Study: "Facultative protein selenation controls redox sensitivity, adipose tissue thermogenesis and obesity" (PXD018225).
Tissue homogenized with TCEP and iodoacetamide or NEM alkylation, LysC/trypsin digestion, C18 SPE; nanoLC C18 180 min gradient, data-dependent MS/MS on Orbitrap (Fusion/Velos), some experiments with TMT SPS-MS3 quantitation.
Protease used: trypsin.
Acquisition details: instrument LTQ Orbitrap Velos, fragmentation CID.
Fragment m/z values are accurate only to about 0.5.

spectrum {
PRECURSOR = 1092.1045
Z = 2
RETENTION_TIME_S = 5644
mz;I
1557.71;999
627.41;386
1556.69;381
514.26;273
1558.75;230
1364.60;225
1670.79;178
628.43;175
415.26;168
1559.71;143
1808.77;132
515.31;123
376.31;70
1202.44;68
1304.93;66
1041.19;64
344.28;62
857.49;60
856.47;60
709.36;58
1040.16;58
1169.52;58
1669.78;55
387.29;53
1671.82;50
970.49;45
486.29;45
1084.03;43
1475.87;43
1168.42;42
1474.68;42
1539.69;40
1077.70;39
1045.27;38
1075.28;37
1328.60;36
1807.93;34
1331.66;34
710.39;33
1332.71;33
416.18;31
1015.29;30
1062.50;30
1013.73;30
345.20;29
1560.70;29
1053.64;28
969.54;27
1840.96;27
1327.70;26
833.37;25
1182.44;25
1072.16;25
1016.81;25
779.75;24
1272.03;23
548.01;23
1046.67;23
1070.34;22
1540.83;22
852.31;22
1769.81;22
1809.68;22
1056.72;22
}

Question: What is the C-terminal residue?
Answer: Lysine (K).

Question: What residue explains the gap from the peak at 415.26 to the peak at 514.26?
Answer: It works out to 99.00, which fits valine (V) (residue mass 99.07).

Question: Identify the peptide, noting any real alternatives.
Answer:
1. (+229.16)-NAVIPQYQALFSMDK(+229.16): very strong

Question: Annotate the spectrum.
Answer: 627.41 -> b4, 1556.69 -> y11, 514.26 -> b3, 628.43 -> b4 iso1, 415.26 -> b2, 515.31 -> b3 iso1, 376.31 -> y1, 344.28 -> b1, 856.47 -> y5, 709.36 -> y4, 1669.78 -> y12, 387.29 -> a2, 486.29 -> a3, 1475.87 -> b11 iso1, 1474.68 -> b11, 1539.69 -> y11-NH3, 1807.93 -> b14, 1331.66 -> y9, 710.39 -> y4 iso1, 1332.71 -> y9 iso1, 416.18 -> b2 iso1, 969.54 -> y6, 1327.70 -> b10, 1540.83 -> y11-NH3 iso1

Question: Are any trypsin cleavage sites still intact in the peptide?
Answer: None present.